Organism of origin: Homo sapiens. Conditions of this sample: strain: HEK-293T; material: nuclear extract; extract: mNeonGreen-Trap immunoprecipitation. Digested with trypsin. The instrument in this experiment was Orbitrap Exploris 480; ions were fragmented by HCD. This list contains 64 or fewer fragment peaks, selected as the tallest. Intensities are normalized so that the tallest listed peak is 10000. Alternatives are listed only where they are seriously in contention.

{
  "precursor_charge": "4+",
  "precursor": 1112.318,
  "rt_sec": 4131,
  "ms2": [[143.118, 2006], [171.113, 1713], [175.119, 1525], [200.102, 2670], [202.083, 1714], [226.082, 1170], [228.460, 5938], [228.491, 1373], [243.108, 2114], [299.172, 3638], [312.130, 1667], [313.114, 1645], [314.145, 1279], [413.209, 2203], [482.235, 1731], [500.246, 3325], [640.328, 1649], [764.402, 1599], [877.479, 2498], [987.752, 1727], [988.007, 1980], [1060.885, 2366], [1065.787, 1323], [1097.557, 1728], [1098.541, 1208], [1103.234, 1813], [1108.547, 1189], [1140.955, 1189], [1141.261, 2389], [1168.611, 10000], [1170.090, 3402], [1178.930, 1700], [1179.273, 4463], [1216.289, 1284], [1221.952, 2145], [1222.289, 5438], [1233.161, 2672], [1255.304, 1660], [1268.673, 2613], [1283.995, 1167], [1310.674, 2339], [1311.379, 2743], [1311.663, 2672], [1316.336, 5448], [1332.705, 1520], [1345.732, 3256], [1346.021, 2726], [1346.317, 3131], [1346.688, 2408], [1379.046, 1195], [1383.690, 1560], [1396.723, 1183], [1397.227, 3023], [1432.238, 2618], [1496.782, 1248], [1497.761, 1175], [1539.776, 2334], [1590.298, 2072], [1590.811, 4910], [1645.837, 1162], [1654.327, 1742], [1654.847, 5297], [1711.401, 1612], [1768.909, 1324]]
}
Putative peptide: VAQNSPSVENIQTSQAEQAKPLQEDILMQNIETVHPFRR
Match probability: 0.90
Modified residues: none
Molecular formula: C190H309N57O64S
Bonds covered: 17 of 38
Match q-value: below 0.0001
Taxon: Homo sapiens
Precursor neutral mass: 4445.243 Da
Assigned peaks:
- 175.119: y1
- 1268.673: y10
- 1396.723: y11
- 764.402: y12++
- 877.479: y14++
- 1168.611: y19++
- 1432.238: y24++
- 1539.776: y26++
- 1590.298: y27++
- 1654.327: y28++
- 1103.234: y28+++
- 1178.930: y30+++
- 1221.952: y31+++
- 1283.995: y33+++
- 1316.336: y34+++
- 171.113: b2
- 299.172: b3
- 413.209: b4
- 500.246: b5
- 1645.837: y28-NH3++
- 482.235: b5-H2O
- 143.118: a2
- 314.145: AQN internal
- 640.328: PSVENI internal
- 1179.273: y30+++ isotope
- 1222.289: y31+++ isotope
- 1590.811: y27++ isotope